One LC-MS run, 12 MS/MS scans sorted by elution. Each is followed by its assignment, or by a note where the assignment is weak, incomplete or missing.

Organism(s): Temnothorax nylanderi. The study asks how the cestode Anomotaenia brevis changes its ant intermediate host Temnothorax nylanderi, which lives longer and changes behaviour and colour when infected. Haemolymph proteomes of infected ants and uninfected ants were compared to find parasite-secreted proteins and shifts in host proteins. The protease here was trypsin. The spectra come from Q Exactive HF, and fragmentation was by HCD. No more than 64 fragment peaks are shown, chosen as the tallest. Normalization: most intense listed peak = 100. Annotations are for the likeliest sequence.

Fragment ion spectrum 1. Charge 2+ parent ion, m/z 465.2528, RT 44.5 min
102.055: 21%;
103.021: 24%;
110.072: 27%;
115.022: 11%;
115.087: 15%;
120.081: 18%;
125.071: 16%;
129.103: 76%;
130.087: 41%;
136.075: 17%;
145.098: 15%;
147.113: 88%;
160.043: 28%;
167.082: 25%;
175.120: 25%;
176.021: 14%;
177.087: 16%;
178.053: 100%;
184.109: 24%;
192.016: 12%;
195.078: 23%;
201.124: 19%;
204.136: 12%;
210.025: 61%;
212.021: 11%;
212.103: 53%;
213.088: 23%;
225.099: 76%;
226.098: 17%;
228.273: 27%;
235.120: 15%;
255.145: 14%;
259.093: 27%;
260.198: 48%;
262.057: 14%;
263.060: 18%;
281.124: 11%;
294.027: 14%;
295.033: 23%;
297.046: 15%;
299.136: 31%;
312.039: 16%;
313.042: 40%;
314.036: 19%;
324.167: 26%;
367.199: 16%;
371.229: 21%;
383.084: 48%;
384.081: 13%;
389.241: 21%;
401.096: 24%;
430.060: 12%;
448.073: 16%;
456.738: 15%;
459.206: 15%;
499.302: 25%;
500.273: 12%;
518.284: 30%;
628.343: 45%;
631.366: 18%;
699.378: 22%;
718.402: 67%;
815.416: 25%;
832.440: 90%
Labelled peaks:
102.06	immonium E
129.10	y1-H2O
130.09	y1-NH3
147.11	y1
184.11	a2
195.08	b2-NH3
212.10	b2
260.20	y2
281.12	b3-H2O
299.14	b3
371.23	y3-H2O
389.24	y3
456.74	prec-NH3++
500.27	y4-H2O
518.28	y4
631.37	y5
718.40	y6
815.42	y7-NH3
832.44	y7
Candidate peptides:
- PNSLEELK (0.99)
Molecular formula: C40H68N10O15 | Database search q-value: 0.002

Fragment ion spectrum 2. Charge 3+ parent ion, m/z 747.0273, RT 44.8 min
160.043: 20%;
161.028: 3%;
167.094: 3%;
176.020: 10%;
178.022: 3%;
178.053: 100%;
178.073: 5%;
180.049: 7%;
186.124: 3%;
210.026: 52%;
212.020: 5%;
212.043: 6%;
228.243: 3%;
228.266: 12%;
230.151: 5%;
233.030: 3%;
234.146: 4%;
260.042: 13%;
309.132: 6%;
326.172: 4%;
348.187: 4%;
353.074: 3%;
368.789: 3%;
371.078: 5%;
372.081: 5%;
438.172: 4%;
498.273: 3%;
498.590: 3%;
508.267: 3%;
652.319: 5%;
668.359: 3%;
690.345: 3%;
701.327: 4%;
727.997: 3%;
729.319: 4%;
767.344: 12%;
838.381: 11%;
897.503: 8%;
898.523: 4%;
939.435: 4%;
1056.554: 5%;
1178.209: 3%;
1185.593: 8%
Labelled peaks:
230.15	b2
234.15	y2
652.32	y6
767.34	y7
838.38	y8
897.50	b9
939.44	y9
Candidate peptides:
- TKPVESIAAAEDSTADSTTESK as its M+1 isotope (0.90)
Molecular formula: C91H152N24O41 | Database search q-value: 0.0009

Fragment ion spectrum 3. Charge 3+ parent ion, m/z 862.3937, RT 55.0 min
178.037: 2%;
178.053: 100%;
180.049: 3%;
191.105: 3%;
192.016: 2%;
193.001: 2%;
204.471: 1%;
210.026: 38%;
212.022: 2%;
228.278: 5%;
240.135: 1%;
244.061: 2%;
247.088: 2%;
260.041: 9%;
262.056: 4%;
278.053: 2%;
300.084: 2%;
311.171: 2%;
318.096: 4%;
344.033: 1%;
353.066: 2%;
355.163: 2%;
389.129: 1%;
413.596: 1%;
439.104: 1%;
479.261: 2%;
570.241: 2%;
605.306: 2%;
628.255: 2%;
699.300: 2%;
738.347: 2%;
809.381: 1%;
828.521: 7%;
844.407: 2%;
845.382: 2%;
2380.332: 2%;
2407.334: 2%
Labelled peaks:
191.11	y2
300.08	b3-H2O
318.10	b3
389.13	b4
628.26	b7
699.30	b8
Candidate peptides:
- DSDAPAAAPAPQESQPVQNTTTESTA as its M+1 isotope (0.55)

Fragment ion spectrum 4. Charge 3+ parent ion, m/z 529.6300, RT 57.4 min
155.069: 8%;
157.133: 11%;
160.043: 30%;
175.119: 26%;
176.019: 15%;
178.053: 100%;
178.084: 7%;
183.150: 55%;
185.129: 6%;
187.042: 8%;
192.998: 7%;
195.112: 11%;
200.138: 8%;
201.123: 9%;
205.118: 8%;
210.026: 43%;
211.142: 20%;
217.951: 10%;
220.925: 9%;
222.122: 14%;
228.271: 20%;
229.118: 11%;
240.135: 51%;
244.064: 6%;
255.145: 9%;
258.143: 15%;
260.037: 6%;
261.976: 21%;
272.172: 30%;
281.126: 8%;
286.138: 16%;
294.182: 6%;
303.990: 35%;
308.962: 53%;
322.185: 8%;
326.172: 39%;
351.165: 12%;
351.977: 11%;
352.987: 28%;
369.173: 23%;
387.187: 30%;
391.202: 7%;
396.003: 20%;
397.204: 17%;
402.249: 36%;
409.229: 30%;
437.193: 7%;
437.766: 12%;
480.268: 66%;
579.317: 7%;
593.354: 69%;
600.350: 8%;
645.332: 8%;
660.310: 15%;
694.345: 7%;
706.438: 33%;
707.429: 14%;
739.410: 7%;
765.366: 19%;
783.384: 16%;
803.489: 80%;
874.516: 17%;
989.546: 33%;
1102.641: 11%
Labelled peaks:
157.13	internal LA-CO
175.12	y1
183.15	internal PL-CO
185.13	internal LA
201.12	internal LD-CO
205.12	y3++
211.14	internal PL
229.12	internal LD
240.14	b2-H2O
255.15	y2-NH3
258.14	b2
272.17	y2
322.19	internal LAH
326.17	internal PLD
369.17	b3-H2O
387.19	b3
402.25	y7++
409.23	y3
437.77	y8++
480.27	y4
579.32	b5-H2O
593.35	y5
600.35	y11++
694.35	b6-H2O
706.44	y6
765.37	b7-H2O
783.38	b7
803.49	y7
874.52	y8
989.55	y9
1102.64	y10
Candidate peptides:
- KEEPLDAPLLAHPR as its M+1 isotope (0.95)
Molecular formula: C71H116N20O21 | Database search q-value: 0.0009

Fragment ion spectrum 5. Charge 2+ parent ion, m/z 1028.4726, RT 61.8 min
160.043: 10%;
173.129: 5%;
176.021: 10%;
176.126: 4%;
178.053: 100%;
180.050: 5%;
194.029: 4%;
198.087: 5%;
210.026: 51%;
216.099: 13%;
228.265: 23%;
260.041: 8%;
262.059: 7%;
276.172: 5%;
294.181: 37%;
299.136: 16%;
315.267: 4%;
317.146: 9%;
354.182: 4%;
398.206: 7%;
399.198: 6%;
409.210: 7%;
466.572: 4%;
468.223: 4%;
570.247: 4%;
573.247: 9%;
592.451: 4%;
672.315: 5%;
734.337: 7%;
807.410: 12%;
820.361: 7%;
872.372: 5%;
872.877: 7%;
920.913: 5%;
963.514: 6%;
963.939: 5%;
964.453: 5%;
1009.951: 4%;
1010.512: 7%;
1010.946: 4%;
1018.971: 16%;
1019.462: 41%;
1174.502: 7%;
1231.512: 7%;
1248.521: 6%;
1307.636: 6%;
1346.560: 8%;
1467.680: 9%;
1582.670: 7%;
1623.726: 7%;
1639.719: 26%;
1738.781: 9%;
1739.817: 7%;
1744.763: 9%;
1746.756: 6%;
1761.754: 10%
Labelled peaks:
198.09	b2-H2O
216.10	b2
276.17	y2-H2O
294.18	y2
299.14	b3-H2O
317.15	b3
398.21	b4-H2O
409.21	y3
570.25	b6-H2O
734.34	y12++
807.41	y7
820.36	y14++
872.37	b16-H2O++
872.88	b16-NH3++
963.51	y8
963.94	y17++
1018.97	prec-H2O++
1019.46	prec-NH3++
1231.51	b11-NH3
1248.52	b11
1307.64	y11
1467.68	y12
1582.67	y13
1639.72	y14
1738.78	y15
1761.75	b16
Candidate peptides:
- QSTVGDC[Carbamidomethyl]NTERPGMLDFK as its M+1 isotope (0.99)
Molecular formula: C84H135N25O31S2 | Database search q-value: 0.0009

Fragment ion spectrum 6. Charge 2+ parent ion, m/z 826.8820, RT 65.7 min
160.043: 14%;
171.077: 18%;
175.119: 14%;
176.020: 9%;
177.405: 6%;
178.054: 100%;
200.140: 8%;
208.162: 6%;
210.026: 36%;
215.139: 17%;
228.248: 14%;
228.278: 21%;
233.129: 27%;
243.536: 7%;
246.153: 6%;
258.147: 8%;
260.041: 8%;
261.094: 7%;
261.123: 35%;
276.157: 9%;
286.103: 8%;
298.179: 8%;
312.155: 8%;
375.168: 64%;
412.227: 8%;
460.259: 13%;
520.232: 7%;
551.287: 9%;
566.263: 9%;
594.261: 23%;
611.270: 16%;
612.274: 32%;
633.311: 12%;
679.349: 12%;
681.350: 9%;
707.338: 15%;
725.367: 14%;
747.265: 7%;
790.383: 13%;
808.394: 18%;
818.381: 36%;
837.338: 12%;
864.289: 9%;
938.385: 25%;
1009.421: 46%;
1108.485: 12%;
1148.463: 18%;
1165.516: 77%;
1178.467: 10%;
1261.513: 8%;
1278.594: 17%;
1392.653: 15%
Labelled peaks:
175.12	y1
233.13	a2
261.12	b2
375.17	b3
520.23	y4
837.34	y7
938.39	y8
1009.42	y9
1108.49	y10
1165.52	y11
1278.59	y12
1392.65	y13
Candidate peptides:
- PYNIGVATGEMC[Carbamidomethyl]ANR (0.99)
Molecular formula: C68H109N21O23S2 | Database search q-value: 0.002

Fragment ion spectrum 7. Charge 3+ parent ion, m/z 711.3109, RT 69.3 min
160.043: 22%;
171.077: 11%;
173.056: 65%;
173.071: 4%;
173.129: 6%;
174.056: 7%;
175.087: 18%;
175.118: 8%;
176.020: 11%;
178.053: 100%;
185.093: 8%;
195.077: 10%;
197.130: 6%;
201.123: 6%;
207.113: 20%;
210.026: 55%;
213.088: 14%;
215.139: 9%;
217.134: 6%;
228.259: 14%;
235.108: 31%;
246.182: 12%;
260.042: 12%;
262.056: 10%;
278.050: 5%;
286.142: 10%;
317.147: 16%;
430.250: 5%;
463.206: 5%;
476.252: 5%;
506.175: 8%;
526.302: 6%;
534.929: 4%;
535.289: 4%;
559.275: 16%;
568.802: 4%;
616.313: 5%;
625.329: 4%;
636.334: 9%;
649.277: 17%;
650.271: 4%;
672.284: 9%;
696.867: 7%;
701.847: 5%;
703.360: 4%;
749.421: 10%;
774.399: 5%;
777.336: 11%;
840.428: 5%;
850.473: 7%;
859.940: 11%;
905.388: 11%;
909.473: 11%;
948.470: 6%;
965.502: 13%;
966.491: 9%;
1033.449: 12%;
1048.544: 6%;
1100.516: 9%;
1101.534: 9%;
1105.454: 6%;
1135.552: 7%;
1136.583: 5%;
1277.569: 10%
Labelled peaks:
175.12	y1
207.11	a2
235.11	b2
463.21	y3
649.28	y5
777.34	y6
905.39	y7
1033.45	y8
1277.57	y10
Candidate peptides:
- YAIPTC[Carbamidomethyl]M[Oxidation]PFQQQGEQC[Carbamidomethyl]R as its M+2 isotope (0.90)
Molecular formula: C89H136N26O29S3 | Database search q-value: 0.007

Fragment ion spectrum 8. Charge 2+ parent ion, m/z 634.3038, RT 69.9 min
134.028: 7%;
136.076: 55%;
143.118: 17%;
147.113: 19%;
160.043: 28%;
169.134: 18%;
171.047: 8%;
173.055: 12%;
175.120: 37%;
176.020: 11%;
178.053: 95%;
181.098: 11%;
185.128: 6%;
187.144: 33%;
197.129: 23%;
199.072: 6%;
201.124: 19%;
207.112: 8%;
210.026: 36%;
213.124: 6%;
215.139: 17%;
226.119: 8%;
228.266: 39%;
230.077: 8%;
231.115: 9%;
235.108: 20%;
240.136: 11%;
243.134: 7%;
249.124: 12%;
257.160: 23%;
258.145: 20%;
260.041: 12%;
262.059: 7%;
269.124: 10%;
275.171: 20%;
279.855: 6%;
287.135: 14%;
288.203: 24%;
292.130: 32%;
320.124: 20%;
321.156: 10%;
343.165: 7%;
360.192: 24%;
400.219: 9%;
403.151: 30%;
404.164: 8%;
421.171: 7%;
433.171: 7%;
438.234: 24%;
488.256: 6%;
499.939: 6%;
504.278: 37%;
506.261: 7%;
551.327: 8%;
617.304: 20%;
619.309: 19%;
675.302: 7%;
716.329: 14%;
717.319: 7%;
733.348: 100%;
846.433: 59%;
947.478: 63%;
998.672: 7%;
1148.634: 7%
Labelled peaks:
173.06	b2
175.12	y1
288.20	y2
292.13	a3
320.12	b3
400.22	y3-NH3
421.17	b4
504.28	y4
619.31	y5
716.33	y6-NH3
733.35	y6
846.43	y7
947.48	y8
Candidate peptides:
- DGFTINDSEIR as its M+1 isotope (0.99)
Molecular formula: C53H83N15O21 | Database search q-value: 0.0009

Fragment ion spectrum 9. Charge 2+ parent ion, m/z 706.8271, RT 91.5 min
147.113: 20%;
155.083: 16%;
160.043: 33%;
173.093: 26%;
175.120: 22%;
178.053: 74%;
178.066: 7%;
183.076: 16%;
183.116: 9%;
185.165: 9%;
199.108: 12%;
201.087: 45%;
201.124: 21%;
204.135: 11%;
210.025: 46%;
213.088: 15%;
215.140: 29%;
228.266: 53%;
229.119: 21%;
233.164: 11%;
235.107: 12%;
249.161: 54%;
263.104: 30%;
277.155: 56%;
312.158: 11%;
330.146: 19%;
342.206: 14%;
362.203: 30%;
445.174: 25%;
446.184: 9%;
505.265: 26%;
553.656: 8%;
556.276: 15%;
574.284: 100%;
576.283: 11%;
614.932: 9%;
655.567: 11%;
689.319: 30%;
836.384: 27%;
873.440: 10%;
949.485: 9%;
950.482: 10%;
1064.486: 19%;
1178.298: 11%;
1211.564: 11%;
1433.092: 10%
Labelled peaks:
147.11	y1
173.09	a2
183.08	b2-H2O
201.09	b2
204.14	y2
330.15	b3-H2O
362.20	y4
445.17	b4-H2O
556.28	y6-H2O
574.28	y6
689.32	y7
836.38	y8
1064.49	y10
1211.56	y11
Candidate peptides:
- EAFDLFDPDGTGK as its M+1 isotope (0.99)
Molecular formula: C63H90N14O23 | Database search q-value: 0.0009

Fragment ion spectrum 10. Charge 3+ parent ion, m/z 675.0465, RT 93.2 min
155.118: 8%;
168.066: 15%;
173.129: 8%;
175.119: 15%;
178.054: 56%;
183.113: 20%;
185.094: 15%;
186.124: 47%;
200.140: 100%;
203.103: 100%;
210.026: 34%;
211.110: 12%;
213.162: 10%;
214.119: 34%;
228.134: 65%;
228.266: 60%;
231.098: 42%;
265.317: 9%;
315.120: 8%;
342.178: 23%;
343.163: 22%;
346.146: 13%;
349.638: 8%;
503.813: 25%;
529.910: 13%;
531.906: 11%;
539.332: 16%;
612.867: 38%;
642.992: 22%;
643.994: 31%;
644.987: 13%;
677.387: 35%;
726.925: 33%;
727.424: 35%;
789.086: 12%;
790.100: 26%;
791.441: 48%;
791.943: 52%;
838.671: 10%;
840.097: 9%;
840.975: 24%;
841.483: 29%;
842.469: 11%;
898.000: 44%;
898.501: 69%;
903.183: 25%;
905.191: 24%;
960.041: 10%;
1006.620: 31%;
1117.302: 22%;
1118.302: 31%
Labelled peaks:
175.12	y1
200.14	a2
211.11	b2-NH3
228.13	b2
342.18	b3
343.16	internal NVE
503.81	y9++
539.33	y10++
612.87	y11++
677.39	y12++
726.93	y13++
727.42	y13++ M+1
791.44	y14++
791.94	y14++ M+1
840.98	y15++
841.48	y15++ M+1
898.00	y16++
898.50	y16++ M+1
1006.62	y9
Candidate peptides:
- NINVEVEFAPVITAPRPR as its M+1 isotope (0.99)
Molecular formula: C91H148N26O26 | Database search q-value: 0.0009

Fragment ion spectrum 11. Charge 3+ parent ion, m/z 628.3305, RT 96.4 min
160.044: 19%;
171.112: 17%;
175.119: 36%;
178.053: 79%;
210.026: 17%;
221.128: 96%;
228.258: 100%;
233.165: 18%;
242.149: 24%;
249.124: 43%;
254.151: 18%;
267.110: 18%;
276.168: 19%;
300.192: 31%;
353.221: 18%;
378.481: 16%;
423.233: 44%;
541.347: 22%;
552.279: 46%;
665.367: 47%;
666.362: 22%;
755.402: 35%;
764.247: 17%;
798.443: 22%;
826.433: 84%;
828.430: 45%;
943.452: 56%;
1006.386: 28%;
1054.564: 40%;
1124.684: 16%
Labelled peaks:
175.12	y1
221.13	internal FT-CO
249.12	internal FT
276.17	y2
423.23	y3
552.28	y4
665.37	y5
666.36	b6-H2O
755.40	b7
798.44	a8
826.43	b8
828.43	y6
943.45	y7
1054.56	b10
Candidate peptides:
- SERPITAALDYIEFTR as its M+1 isotope (0.99)
Molecular formula: C84H132N22O27 | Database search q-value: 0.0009

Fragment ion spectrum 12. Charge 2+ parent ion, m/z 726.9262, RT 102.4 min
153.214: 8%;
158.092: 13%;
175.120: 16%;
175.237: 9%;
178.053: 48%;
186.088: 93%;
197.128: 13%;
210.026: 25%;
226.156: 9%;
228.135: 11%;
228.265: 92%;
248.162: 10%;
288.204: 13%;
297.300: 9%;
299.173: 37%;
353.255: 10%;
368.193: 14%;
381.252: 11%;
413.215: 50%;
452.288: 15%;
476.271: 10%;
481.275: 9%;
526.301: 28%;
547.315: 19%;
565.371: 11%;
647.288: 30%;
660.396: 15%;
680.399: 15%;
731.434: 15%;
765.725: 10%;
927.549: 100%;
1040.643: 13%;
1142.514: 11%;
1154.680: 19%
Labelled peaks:
158.09	a2
186.09	b2
197.13	internal PV
228.14	internal IN
248.16	y2
299.17	b3
381.25	internal IPVA
413.22	b4
452.29	internal PVAIA
476.27	y4
526.30	b5
547.32	y5
565.37	internal PVAIAL
660.40	y6
731.43	y7
927.55	y9
1040.64	y10
1154.68	y11
Candidate peptides:
- [Carbamidomethyl]-AGINIPVAIALDTK (0.75)